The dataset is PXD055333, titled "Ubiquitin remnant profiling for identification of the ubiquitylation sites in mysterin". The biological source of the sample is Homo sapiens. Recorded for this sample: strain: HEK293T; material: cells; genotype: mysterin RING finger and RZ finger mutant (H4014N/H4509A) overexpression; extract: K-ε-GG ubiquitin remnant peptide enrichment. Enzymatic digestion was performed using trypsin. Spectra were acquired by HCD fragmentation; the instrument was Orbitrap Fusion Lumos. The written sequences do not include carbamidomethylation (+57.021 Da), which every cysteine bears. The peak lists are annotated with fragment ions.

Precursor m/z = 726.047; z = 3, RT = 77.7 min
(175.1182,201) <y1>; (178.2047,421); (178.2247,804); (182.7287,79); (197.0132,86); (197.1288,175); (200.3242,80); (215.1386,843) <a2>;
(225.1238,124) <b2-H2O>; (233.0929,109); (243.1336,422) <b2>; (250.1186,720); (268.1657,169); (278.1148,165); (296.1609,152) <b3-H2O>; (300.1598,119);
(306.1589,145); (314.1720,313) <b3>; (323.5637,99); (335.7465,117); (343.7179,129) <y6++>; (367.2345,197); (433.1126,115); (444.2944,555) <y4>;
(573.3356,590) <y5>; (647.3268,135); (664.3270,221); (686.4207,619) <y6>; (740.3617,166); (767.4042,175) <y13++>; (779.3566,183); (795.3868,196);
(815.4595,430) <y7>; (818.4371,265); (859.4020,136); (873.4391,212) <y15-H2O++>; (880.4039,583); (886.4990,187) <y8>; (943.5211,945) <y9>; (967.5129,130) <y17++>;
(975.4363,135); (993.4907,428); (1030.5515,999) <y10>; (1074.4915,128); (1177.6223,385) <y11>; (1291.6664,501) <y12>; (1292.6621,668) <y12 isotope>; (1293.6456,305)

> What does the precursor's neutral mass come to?
The m/z less the proton mass (1.00728), all multiplied by 3, is 2175.119 Da.

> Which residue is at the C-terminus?
Arginine (R)

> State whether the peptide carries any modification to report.
Yes. Mods: a diglycine remnant of ubiquitin on K7.

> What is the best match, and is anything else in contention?
ELAVETK[+114.0429]NFSGAELEGLVR 0.99